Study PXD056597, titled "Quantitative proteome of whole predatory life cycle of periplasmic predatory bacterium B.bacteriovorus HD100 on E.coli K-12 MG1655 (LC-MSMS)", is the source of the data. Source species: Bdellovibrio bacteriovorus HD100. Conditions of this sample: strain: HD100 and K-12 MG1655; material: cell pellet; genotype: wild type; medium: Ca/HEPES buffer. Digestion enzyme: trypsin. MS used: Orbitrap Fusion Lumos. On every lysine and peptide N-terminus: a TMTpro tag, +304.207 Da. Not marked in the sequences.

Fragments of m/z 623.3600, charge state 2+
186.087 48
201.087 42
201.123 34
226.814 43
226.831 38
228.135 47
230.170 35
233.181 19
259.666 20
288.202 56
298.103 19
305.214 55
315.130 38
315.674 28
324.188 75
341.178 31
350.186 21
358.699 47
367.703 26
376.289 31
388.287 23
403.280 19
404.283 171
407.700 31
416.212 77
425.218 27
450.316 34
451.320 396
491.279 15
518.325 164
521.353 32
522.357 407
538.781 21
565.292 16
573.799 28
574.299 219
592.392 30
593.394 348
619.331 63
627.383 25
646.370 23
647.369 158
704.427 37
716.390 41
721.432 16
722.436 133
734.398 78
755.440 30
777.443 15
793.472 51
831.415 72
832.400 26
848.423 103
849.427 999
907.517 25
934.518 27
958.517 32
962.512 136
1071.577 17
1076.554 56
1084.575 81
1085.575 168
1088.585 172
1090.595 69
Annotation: 619.331: b3; 288.202: y2; 305.214: tag ion; 716.390: b4; 958.517: b6; 755.440: y6; 627.383: y5; 491.279: b2
Top hit: GEQPLELR
Posterior probability: 90%
Formula: C48[13C]7H93N13[15N]2O17; Calculated mass: 1244.7049 Da; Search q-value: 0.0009; Protein: Mvk protein (mvk, Q6MMJ8); Position in protein: 44-51; Neutral mass: 1244.705 Da